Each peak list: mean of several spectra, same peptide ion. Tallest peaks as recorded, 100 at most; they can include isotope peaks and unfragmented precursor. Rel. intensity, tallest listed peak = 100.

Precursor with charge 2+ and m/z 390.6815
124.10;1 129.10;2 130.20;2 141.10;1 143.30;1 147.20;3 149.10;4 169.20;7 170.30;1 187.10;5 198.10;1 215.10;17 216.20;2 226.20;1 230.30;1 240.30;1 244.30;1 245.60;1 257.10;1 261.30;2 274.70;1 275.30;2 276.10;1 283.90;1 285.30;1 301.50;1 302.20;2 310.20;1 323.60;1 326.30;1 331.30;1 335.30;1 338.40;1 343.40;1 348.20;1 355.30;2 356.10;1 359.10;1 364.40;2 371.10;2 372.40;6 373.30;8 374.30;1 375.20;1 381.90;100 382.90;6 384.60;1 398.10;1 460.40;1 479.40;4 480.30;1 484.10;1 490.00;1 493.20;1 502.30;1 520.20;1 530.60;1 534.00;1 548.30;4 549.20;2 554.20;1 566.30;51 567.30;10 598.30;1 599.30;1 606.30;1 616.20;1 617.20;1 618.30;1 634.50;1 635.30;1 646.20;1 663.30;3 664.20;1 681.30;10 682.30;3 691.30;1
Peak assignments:
147.20 → y1 +K
479.40 → y4 +SMN
566.30 → y5 +S
681.30 → y6 +D
215.10 → b2 +VD
548.30 → y5-H2O
663.30 → y6-H2O
187.10 → a2
381.90 → precursor-H2O^2
480.30 → y4+i
567.30 → y5+i
664.20 → y6-H2O+i
682.30 → y6+i
Suggested sequence: VDSSMNK (0.99)
Share of listed intensity explained: 73%
Bond coverage: 4 of 6
Organism: Escherichia coli
Order taken from the database: S4-N6

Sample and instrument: Origin (species): Escherichia coli. The method of fragmentation was CID. Fragment masses are of low resolution, good to about 0.5 m/z.